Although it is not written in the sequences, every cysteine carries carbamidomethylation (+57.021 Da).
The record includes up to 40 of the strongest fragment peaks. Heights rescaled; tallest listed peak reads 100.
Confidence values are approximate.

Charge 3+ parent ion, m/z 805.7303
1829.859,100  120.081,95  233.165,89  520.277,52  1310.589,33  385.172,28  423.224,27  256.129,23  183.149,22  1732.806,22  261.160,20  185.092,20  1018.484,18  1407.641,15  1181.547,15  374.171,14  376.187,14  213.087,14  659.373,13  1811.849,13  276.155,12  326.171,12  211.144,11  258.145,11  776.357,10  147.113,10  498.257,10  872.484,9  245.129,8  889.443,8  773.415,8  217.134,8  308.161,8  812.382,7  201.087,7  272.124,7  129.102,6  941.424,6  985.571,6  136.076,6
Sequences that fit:
  FIDPLPPIDHSEIEYEPFEK | firm, 99%
Formula: C114H163N23O35
Calculated mass: 2414.1682 Da
Precursor mass error: +0.4 ppm
Bond coverage: 11 of 19
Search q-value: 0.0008
Order taken from the database: F1-I2, P4-L5, P7-D9, H10-I13, Y15-E16
What each peak is: 120.081: Imm-F | 129.102: y_1-H2O | 136.076: Imm-Y | 147.113: y_1 | 183.149: int PL-CO | 185.092: int DP-CO | 211.144: int PL | 213.087: int DP | 217.134: int PF-CO | 233.165: a_2 | 245.129: int PF | 258.145: y_2-H2O | 261.160: b_2 | 276.155: y_2 | 326.171: int IDP | 374.171: int EPF | 376.187: b_3 | 423.224: y_3 | 520.277: y_4 | 812.382: y_6 | 941.424: y_7 | 1407.641: y_11 | 1732.806: y_14 | 1811.849: y_15-H2O | 1829.859: y_15

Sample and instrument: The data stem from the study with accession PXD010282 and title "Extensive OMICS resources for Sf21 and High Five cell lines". Species listed for the study: Spodoptera frugiperda and Trichoplusia ni. Peptides were generated by digestion with trypsin. The software merged each recognised isotope cluster into one peak at charge 1.